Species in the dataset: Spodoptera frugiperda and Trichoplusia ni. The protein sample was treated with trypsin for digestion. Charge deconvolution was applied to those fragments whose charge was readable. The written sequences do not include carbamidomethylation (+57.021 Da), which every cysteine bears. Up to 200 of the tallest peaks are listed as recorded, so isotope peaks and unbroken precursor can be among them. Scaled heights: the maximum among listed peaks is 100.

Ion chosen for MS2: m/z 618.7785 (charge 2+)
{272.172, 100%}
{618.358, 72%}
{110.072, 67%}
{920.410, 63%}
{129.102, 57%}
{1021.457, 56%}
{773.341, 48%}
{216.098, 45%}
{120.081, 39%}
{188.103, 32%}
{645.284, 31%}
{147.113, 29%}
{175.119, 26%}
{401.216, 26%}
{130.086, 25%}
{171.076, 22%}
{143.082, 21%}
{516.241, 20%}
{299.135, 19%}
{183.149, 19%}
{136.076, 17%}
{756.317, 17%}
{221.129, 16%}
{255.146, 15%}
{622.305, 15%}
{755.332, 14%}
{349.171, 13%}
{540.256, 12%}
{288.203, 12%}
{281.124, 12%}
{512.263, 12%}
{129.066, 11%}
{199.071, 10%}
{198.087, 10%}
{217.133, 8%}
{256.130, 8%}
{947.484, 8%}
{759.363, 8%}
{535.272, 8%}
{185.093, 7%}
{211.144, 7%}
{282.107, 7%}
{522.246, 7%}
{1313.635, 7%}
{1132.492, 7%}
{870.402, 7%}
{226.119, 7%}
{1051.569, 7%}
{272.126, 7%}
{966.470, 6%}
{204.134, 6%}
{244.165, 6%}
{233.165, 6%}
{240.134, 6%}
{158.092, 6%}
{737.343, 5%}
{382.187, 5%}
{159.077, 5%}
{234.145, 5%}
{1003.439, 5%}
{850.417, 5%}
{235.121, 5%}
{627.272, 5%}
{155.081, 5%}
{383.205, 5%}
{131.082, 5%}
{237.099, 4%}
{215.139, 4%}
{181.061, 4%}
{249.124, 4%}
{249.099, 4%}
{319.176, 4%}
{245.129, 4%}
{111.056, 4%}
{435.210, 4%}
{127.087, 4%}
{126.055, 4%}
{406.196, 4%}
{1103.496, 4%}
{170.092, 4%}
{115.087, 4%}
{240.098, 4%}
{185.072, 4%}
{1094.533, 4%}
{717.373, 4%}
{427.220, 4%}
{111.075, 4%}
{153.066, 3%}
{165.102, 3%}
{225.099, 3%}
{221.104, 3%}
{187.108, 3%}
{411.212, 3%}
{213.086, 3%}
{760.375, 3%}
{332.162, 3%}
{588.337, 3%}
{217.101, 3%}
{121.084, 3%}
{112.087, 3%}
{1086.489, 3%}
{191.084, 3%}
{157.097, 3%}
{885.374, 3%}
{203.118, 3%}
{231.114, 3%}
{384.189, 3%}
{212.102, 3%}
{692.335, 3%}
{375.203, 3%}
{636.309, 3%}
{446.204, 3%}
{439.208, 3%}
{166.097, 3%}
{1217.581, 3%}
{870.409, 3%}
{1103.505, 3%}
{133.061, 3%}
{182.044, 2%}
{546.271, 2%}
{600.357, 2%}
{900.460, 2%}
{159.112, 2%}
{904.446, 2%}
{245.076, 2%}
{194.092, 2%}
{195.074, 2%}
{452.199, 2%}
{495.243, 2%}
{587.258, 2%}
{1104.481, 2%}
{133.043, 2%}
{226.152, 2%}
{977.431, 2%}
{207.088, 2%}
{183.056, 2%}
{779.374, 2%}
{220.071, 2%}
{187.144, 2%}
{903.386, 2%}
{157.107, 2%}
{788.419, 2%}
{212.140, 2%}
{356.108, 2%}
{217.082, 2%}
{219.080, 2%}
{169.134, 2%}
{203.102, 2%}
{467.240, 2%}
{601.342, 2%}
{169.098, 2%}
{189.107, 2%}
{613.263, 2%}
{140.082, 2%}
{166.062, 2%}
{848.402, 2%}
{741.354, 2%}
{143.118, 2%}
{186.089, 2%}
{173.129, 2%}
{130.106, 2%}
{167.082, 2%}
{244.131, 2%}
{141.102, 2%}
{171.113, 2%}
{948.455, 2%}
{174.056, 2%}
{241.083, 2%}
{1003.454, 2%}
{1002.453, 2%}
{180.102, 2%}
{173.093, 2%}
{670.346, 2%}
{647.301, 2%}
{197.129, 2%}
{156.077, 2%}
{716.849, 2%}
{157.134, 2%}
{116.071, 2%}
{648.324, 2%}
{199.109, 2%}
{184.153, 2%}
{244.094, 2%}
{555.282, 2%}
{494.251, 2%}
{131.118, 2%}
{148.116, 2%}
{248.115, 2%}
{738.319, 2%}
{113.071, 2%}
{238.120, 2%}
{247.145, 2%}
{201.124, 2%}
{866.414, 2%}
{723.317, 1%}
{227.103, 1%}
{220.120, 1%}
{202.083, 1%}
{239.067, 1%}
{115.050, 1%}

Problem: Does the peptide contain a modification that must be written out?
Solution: No modification to report.

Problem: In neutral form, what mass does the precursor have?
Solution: Taking the proton mass 1.00728 off the m/z and then multiplying by 2 gives 1235.542 Da.

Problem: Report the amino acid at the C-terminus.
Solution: It is arginine (R).

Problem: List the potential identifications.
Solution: {"NTTFQEDEPR": "99%"}

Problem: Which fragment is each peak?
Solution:
| m/z | ion |
|---|---|
| 175.119 | y1 |
| 272.172 | y2 |
| 401.216 | y3 |
| 516.241 | y4 |
| 645.284 | y5 |
| 773.341 | y6 |
| 920.410 | y7 |
| 1021.457 | y8 |
| 216.098 | b2 |
| 157.107 | y1-H2O |
| 158.092 | y1-NH3 |
| 255.146 | y2-NH3 |
| 383.205 | y3-H2O |
| 384.189 | y3-NH3 |
| 627.272 | y5-H2O |
| 755.332 | y6-H2O |
| 756.317 | y6-NH3 |
| 903.386 | y7-NH3 |
| 452.199 | y7-NH3²⁺ |
| 1003.439 | y8-H2O |
| 198.087 | b2-H2O |
| 199.071 | b2-NH3 |
| 299.135 | b3-H2O |
| 446.204 | b4-H2O |
| 188.103 | a2 |
| 185.093 | int. TT-H2O |
| 199.109 | int. EP-CO |
| 203.102 | int. TT |
| 217.082 | int. ED-CO |
| 221.129 | int. TF-CO |
| 227.103 | int. EP |
| 231.114 | int. TF-H2O |
| 245.076 | int. ED |
| 249.124 | int. TF |
| 112.087 | immonium R-NH3 |
| 120.081 | immonium F |
| 121.084 | immonium F+i |
| 189.107 | a2+i |
| 217.101 | b2+i |

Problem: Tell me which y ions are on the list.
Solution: y1, y2, y3, y4, y5, y6, y7 and y8.

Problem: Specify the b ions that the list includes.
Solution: b2.